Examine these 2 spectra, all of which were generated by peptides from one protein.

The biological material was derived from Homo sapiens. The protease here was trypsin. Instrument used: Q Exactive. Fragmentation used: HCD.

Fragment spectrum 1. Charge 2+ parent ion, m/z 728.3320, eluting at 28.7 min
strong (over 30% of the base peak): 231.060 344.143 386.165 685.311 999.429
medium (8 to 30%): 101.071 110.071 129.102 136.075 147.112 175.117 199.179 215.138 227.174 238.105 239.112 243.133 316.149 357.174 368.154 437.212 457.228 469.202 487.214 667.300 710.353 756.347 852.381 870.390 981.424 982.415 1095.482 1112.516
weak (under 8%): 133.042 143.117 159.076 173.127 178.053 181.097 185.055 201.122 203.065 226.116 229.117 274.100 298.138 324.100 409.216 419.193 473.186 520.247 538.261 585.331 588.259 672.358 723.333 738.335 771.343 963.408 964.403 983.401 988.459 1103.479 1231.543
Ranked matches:
1. DDIIENAPTTHTE (confident)
Peak identities:
- y3, 386.165
- y4, 487.214
- y5, 588.259
- y6, 685.311
- y7, 756.347
- y8, 870.390
- y9, 999.429
- y10, 1112.516
- b2, 231.060
- b3, 344.143
- b4, 457.228
- b7, 771.343
- y3-18, 368.154
- y4-18, 469.202
- y6-18, 667.300
- y7-18, 738.335
- y8-18, 852.381
- y9-18, 981.424
- y10-17, 1095.482
- a2, 203.065
- a3, 316.149
- II-28 internal, 199.179
- DI-28 internal, 201.122
- IE-28 internal, 215.138
- II internal, 227.174
- DI internal, 229.117
- TH internal, 239.112
- IE internal, 243.133
- IEN internal, 357.174
- PTTH internal, 437.212
- PTTHT internal, 538.261
- H immonium, 110.071

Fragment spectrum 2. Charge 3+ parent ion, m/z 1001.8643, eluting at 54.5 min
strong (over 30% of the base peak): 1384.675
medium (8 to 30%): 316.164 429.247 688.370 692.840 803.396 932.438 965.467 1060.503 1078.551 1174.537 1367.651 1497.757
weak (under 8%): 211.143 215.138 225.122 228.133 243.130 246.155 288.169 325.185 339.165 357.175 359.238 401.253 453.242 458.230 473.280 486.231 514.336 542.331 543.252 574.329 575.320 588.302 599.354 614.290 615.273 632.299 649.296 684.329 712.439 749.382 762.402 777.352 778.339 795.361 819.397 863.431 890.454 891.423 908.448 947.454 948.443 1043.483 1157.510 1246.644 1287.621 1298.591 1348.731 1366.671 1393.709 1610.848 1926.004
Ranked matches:
1. ELNFGAYLGLPAFLLPLNQEDNTNLAR (confident)
Peak identities:
- y2, 246.155
- y3, 359.238
- y4, 473.280
- y5, 574.329
- y6, 688.370
- y7, 803.396
- y8, 932.438
- y9, 1060.503
- y10, 1174.537
- y11, 1287.621
- y12, 1384.675
- y12^2, 692.840
- y13, 1497.757
- y13^2, 749.382
- y14, 1610.848
- y17, 1926.004
- b2, 243.130
- b3, 357.175
- b6, 632.299
- b7, 795.361
- b8, 908.448
- b9, 965.467
- b10, 1078.551
- b12, 1246.644
- b13, 1393.709
- y10-17, 1157.510
- y12-18, 1366.671
- y12-17, 1367.651
- y12-17^2, 684.329
- b2-18, 225.122
- b3-18, 339.165
- b4-18, 486.231
- b5-18, 543.252
- b6-18, 614.290
- b6-17, 615.273
- b7-18, 777.352
- b7-17, 778.339
- b8-17, 891.423
- b9-18, 947.454
- b9-17, 948.443
- a2, 215.138
- LP internal, 211.143
- LN internal, 228.133
- PAF internal, 316.164
- PLN internal, 325.185
- LPAF internal, 429.247
- PLNQ internal, 453.242
- PAFLL internal, 542.331

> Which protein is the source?
Protein arginine N-methyltransferase 5 (PRMT5, O14744).

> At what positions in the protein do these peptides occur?
ELNFGAYLGLPAFLLPLNQEDNTNLAR (110-136), DDIIENAPTTHTE (165-177).

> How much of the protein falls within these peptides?
Sequence coverage: 40/637 residues, 6%.